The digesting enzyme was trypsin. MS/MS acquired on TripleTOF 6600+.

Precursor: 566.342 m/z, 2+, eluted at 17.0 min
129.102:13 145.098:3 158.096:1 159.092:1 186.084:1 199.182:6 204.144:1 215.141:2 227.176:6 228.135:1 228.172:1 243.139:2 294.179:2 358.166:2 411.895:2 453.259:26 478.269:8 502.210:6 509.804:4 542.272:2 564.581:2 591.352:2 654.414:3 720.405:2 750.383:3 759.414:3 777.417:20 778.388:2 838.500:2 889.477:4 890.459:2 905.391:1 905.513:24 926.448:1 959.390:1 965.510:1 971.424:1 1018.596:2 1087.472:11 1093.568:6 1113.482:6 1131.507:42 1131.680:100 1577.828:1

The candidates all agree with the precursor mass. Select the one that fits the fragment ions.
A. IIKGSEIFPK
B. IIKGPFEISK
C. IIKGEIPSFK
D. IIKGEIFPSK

IIKGEIPSFK, option C. Series b and y, matched ions: 7 for A, 7 for B, 12 for C and 10 for D.

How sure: very strong
What each peak is: 129.102 = y1-H2O, 199.182 = a2, 227.176 = b2, 294.179 = y2, 453.259 = y8^2+, 478.269 = y4, 509.804 = y9^2+, 591.352 = y5, 654.414 = b6, 720.405 = y6, 759.414 = y7-H2O, 777.417 = y7, 838.500 = b8, 905.513 = y8, 1018.596 = y9, 1131.680 = parent